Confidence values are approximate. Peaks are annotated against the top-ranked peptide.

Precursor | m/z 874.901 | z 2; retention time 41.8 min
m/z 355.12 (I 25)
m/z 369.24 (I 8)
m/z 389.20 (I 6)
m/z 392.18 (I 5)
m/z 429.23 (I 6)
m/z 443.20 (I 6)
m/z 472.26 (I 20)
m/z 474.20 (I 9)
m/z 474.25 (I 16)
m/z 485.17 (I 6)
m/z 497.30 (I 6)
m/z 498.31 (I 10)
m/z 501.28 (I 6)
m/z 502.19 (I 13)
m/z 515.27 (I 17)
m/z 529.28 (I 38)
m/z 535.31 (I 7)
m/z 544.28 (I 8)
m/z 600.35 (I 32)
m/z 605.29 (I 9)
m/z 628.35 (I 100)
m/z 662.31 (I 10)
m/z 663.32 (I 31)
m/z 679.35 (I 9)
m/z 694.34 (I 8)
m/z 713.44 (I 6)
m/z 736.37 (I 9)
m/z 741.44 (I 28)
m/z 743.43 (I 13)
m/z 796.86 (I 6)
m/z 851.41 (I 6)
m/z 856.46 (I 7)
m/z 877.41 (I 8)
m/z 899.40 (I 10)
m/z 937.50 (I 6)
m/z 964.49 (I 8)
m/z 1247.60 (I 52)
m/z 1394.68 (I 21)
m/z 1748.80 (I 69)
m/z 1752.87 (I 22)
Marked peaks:
736.37: y6
851.41: y7 +D
964.49: y8 +I
1247.60: y11 +PDA
1394.68: y12 +F
355.12: b3 +[Gln->pyro-Glu]-QQD
502.19: b4 +F
485.17: b4-NH3
474.20: a4
443.20: int. HAAY
Rank 1: [Gln->pyro-Glu]-QQDFPDAIDFHAAYK
How sure: very likely
Modified residues: cyclisation to pyroglutamate on the N-terminus | Elemental formula: C81H109N19O25 | Calculated monoisotopic mass: 1747.7842 Da | Explained intensity: 23% | Backbone bonds with an ion: 5 of 14 | Observed mass: 1747.787 Da

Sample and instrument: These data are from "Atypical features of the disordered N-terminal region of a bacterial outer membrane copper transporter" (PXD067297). Species of origin: Caulobacter vibrioides NA1000. The sample: strain: NA1000; medium: PYE. Digestion: trypsin. The peptides were measured on timsTOF Pro.